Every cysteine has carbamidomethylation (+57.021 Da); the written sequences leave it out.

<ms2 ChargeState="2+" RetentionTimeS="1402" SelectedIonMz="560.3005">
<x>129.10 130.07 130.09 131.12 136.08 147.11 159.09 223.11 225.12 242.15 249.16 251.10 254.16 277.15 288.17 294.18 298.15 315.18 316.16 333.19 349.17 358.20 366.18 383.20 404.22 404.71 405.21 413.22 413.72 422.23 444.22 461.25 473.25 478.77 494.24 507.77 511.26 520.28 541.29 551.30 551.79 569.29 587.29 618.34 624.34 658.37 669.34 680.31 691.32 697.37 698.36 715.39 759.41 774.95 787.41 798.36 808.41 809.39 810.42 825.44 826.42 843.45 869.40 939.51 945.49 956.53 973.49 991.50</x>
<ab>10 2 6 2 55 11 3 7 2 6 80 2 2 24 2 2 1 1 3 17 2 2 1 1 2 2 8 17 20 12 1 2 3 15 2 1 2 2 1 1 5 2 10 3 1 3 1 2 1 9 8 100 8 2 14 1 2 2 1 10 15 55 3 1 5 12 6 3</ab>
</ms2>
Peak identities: y1+ (147.11), y2+ (333.19), y4+ (618.34), y5+ (715.39), y5++ (358.20), y6+ (843.45), y6++ (422.23), y7+ (956.53), y7++ (478.77), b2+ (277.15), b3+ (405.21), b5+ (658.37), b6+ (787.41), b7+ (973.49), y1-H2O+ (129.10), y1-NH3+ (130.09), y2-H2O+ (315.18), y2-NH3+ (316.16), y3-H2O+ (444.22), y5-H2O+ (697.37), y5-NH3+ (698.36), y6-H2O+ (825.44), y6-NH3+ (826.42), y6-H2O++ (413.22), y6-NH3++ (413.72), y7-NH3+ (939.51), a2+ (249.16), a6+ (759.41), a7+ (945.49), p-NH3++ (551.79), int(LQ) (242.15), int(PR) (254.16), int(PRE) (383.20), int(QPRE) (511.26), int(PREW) (569.29), imm(Y) (136.08), imm(W) (159.09)
Peptide call: YLQPREWK [high]
Precursor error: -0.7 ppm
Share of listed intensity explained: 89%
Bond coverage: 7 of 7
Measured neutral mass: 1118.586 Da

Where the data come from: Sample details: run type: standard. Precursors were fragmented using HCD. The sample consists of synthetic peptides.